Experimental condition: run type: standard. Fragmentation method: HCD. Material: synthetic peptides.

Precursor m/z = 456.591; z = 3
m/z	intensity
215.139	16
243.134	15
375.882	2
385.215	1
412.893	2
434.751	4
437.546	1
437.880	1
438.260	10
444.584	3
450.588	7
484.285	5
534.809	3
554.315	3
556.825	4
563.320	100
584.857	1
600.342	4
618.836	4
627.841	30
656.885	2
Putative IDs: {"LEGTVVHMLRGR": "99%"}
PTMs: none
Chemical formula: C58H102N20O16S
Calculated monoisotopic mass: 1366.7503 Da
Cleavages seen: 6 of 11
Precursor neutral mass: 1366.751 Da
Identified fragments:
563.32	y10++
627.84	y11++
215.14	a2
243.13	b2
450.59	precursor-H2O+++
484.29	y8++
618.84	y11-H2O++
434.75	y7++
534.81	y9++
554.32	y10-H2O++
375.88	y10+++
385.22	y6++